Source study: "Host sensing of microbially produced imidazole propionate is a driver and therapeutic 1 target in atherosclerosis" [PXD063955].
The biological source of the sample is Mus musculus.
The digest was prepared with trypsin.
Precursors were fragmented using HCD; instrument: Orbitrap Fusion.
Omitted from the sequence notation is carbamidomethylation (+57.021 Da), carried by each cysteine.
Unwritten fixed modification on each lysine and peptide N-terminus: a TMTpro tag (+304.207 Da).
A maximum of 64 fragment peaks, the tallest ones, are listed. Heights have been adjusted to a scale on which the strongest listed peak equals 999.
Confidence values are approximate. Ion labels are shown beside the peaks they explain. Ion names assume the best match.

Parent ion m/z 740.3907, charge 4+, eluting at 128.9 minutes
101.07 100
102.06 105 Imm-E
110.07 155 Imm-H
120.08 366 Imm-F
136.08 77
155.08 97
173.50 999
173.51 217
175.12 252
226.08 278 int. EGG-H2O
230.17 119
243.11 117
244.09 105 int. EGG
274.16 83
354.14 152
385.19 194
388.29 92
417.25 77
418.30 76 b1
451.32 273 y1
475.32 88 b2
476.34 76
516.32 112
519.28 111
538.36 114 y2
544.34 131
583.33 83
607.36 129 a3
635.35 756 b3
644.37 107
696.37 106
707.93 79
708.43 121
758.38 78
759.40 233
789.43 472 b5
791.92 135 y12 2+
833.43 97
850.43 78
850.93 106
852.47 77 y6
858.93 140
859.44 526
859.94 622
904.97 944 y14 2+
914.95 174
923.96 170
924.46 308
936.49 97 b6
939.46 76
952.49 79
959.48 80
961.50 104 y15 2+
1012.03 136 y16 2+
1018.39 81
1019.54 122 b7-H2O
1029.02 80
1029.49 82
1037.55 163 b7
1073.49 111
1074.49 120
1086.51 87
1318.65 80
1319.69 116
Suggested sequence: LGCPGFTLPEHRPNPEEGGASK
Conf.: 99%
Next best: none in contention
Intensity explained: 40% | Bond coverage: 11 of 21 | Precursor neutral mass: 2957.534 Da | Stretches of unproven order: P4-G5, P9-E10, H11-E16, E17-A20